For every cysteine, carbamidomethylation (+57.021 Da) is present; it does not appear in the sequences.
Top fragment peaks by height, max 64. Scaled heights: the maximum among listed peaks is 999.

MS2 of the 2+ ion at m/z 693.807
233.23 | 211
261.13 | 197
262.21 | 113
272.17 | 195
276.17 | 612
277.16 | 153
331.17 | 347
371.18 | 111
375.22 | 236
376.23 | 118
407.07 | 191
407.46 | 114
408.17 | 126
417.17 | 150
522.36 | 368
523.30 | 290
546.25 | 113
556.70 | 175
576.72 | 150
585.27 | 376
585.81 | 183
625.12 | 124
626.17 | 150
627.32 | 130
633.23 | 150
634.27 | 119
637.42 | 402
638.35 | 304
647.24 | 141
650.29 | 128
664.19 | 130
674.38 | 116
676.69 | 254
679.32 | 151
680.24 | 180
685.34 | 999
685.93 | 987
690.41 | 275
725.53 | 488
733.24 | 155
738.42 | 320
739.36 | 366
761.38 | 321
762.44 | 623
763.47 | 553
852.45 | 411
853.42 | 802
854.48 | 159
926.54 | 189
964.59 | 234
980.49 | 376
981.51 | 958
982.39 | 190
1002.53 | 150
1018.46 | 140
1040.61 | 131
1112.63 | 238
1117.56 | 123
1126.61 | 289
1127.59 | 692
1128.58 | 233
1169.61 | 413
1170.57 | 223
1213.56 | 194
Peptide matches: {"SMGMQNTDFVTR": "firm"}
Chemical formula: C56H91N17O20S2
Monoisotopic mass: 1385.6068 Da
Intensity explained: 20%
Residues the ladder does not order: G3-M4, V10-R12
Marked peaks: [(276.17, "y2 or b3"), (375.22, "y3"), (407.07, "b4"), (522.36, "y4"), (585.27, "y10++"), (637.42, "y5"), (650.29, "y11++"), (733.24, "b7-NH3"), (738.42, "y6"), (852.45, "y7"), (980.49, "y8")]

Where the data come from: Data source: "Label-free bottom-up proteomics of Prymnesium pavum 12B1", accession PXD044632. Sample origin: Prymnesium parvum. Conditions of this sample: strain: 12B1; material: lyophilized cell pellet; extract: tryptic peptides (urea/SDS lysate). The peptides come from proteins digested with trypsin. The instrument was Orbitrap Fusion, and the fragmentation method was CID. Fragments were measured at unit resolution, so match them within 0.5 m/z.